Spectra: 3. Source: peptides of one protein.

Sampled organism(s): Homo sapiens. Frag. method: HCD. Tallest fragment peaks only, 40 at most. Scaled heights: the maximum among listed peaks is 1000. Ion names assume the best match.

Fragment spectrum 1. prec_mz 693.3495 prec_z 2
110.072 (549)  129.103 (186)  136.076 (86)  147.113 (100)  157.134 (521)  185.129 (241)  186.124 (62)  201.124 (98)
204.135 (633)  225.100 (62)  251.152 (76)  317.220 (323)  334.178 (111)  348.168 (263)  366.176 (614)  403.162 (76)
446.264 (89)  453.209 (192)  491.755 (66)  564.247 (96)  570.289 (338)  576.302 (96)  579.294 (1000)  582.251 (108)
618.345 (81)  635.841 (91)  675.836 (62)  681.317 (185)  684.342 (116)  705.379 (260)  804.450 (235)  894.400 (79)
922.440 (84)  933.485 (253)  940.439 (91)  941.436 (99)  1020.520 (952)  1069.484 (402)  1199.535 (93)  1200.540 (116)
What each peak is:
immonium H	110.072
y1-H2O	129.103
y1	147.113
y2-H2O	186.124
a2	201.124
y2	204.135
internal HS	225.100
internal IH	251.152
y3	317.220
b3-H2O	348.168
b3	366.176
y4	446.264
b4	453.209
b5-H2O	564.247
y11-H2O++	570.289
y11++	579.294
b5	582.251
y6	618.345
y12++	635.841
b6	681.317
p-H2O++	684.342
y7	705.379
y8	804.450
b9-H2O	922.440
y9	933.485
b9	940.439
b9 iso1	941.436
y10	1020.520
b10	1069.484
Best candidate: DIHSEVSTAELGK
How sure: 0.99

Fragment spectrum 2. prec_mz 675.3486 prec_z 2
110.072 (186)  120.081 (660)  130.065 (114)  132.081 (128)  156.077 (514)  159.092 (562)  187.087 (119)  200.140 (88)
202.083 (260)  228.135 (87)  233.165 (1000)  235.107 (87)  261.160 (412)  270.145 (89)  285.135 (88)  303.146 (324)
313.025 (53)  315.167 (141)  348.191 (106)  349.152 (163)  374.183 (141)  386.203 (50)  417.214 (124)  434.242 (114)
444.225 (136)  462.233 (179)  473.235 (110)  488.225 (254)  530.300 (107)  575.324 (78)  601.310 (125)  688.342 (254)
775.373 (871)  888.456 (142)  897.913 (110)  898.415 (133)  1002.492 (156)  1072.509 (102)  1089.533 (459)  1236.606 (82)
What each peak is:
immonium H	110.072
immonium F	120.081
y1	156.077
internal NI-CO	200.140
internal SN	202.083
internal NI	228.135
a2	233.165
internal FS	235.107
b2	261.160
y2-H2O	285.135
y2	303.146
internal SNI	315.167
b3	348.191
internal FSN	349.152
y3	374.183
internal SINA	386.203
a4	434.242
b4-H2O	444.225
b4	462.233
y4	488.225
b5	575.324
y5	601.310
y6	688.342
y7	775.373
y8	888.456
y9	1002.492
y10-NH3	1072.509
y10	1089.533
y11	1236.606
Best candidate: IFSNISSINAFH
How sure: 0.99

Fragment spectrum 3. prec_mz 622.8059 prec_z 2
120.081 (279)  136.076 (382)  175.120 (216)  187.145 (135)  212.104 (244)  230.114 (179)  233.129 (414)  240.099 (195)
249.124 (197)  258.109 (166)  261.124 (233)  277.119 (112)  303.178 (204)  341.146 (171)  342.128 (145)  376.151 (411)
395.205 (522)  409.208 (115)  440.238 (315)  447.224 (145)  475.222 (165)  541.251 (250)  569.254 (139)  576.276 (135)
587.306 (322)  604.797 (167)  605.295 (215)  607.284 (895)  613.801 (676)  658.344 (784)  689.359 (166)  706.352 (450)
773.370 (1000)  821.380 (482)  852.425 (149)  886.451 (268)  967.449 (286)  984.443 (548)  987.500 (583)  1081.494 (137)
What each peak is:
immonium F	120.081
y1	175.120
a2	230.114
b2-H2O	240.099
b2	258.109
y2	303.178
b3-H2O	341.146
b3-NH3	342.128
y3	440.238
internal IDAF	447.224
b5-H2O	569.254
y4	587.306
p-H2O++	613.801
y5	658.344
y6	773.370
y7	886.451
y8	987.500
Best candidate: QETIDAFHQR
How sure: 0.99

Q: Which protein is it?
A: FYVE, RhoGEF and PH domain-containing protein 4 (FGD4, Q96M96).

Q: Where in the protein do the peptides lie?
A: IFSNISSINAFH (253-264), QETIDAFHQR (517-526), DIHSEVSTAELGK (539-551).

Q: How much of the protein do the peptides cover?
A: 35/766 residues (5%).